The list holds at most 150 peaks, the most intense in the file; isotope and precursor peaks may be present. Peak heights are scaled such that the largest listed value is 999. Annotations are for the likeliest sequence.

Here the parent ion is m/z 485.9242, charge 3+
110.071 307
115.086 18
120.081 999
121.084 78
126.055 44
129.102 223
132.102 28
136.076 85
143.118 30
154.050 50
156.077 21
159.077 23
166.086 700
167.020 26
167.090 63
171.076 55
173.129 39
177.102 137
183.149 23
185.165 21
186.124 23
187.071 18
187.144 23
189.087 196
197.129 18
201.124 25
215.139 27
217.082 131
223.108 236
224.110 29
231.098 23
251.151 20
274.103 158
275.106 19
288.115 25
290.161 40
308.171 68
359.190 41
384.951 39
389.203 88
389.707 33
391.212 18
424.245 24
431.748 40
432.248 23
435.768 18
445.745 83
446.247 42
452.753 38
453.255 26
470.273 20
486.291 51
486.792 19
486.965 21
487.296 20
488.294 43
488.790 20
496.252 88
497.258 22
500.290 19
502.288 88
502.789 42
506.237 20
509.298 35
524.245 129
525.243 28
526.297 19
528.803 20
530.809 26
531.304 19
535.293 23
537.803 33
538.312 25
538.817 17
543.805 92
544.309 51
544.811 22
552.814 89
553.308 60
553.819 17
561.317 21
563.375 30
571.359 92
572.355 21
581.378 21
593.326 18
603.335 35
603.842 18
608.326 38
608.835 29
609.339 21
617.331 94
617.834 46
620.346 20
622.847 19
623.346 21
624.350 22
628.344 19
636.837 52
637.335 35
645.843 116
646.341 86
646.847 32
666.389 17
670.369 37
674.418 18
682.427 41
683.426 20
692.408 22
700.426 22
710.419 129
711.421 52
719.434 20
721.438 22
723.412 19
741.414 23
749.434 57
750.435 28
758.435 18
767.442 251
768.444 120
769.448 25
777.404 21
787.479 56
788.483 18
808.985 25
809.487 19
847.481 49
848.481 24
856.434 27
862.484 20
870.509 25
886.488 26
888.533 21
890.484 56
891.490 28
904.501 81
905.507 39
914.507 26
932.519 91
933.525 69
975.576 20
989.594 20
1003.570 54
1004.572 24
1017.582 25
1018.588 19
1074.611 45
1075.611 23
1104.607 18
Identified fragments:
y1: 166.086
y2: 223.108
y8: 932.519
y9 2+: 535.293
y11 2+: 620.346
b2: 217.082
b3: 274.103
b5: 524.245
b7: 777.404
b7 2+: 389.203
b8: 890.484
b8 2+: 445.745
b9: 1003.570
b9 2+: 502.288
b10: 1104.607
b10 2+: 552.814
b11 2+: 617.331
b12 2+: 645.843
y8-H2O: 914.507
b5-H2O: 506.237
b10-H2O 2+: 543.805
b11-H2O 2+: 608.326
b12-H2O 2+: 636.837
a2: 189.087
a5: 496.252
a8: 862.484
a9: 975.576
EG-CO internal: 159.077
EG internal: 187.071
IT-CO internal: 187.144
IT-H2O internal: 197.129
IT internal: 215.139
TE internal: 231.098
LH internal: 251.151
GLH internal: 308.171
PRIIT internal: 581.378
PRIITE internal: 710.419
immonium H: 110.071
immonium F: 120.081
immonium F isotope: 121.084
y1 isotope: 167.090
y2 isotope: 224.110
b3 isotope: 275.106
b7 2+ isotope: 389.707
b8 2+ isotope: 446.247
a5 isotope: 497.258
b9 2+ isotope: 502.789
b10-H2O 2+ isotope: 544.309
b10-H2O 2+ 2nd isotope: 544.811
b11 2+ isotope: 617.834
b12-H2O 2+ isotope: 637.335
b12 2+ isotope: 646.341
b12 2+ 2nd isotope: 646.847
PRIITE internal isotope: 711.421
b8 isotope: 891.490
y8 isotope: 933.525
b9 isotope: 1004.572
First choice: SEGLHPRIITEGF
Match probability: 99%
Modified residues: none; Chemical formula: C65H102N18O20; Calculated monoisotopic mass: 1454.7518 Da; Mass error: -0.7 ppm; Share of listed intensity explained: 61%; Cleavages seen: 10 of 12; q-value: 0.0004; Protein: T-complex protein 1 subunit zeta (CCT6A, P40227); Position in protein: 111-123; Species: Homo sapiens; Order taken from the database: S1-E2, P6-R7

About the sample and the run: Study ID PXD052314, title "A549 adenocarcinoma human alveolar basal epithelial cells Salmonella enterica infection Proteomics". Species in the dataset: Escherichia coli and Homo sapiens. Experimental condition: strain: A549; material: cells. Digestion: none; peptides measured without protease treatment. Instrument: Orbitrap Exploris 480 (fragmentation by HCD).